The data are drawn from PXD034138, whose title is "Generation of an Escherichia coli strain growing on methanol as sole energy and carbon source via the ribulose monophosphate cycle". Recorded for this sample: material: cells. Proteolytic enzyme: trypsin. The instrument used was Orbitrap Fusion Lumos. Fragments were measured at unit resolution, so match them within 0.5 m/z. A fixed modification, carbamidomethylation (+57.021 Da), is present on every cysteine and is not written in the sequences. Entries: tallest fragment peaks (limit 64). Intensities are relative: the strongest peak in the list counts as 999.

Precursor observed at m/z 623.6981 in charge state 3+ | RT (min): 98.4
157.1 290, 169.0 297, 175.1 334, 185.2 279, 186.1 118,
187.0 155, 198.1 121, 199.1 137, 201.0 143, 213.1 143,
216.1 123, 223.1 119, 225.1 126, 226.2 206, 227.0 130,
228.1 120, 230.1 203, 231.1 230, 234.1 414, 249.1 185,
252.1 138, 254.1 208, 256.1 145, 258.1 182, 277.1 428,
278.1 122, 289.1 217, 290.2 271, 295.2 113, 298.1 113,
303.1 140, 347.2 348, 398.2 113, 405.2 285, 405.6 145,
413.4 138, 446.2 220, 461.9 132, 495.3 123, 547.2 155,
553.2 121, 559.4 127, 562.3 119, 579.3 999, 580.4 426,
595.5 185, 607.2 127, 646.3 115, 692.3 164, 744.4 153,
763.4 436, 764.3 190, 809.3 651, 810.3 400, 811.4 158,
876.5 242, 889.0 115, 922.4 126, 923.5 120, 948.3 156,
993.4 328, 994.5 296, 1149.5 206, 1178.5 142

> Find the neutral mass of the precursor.
Neutral mass = 3 × (m/z − 1.00728) = 1868.072 Da.

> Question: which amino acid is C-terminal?
It is arginine (R).

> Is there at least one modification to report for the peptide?
None.

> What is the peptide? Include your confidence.
RPGALQGEIAIAIPAHVR - firm

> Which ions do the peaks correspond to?
579.3 [y5] | 809.3 [b8] | 763.4 [y7] | 580.4 [y5 13C] | 810.3 [b8 13C] | 175.1 [y1] | 993.4 [b10] | 405.2 [b8++] | 290.2 [y5++] | 876.5 [y8] | 254.1 [b2] | 226.2 [a2] | 764.3 [y7 13C] | 595.5 [y11++] | 692.3 [y6] | 744.4 [y14++] | 256.1 [y2-H2O] | 461.9 [b9++] | 922.4 [b9] | 495.3 [b5] | 646.3 [b13++]

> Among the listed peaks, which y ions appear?
y1, y5, y6, y7, y8, y11 and y14.

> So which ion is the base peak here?
m/z 579.3 = y5; the last 5 residues (PAHVR), charge 1+.

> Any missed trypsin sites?
No.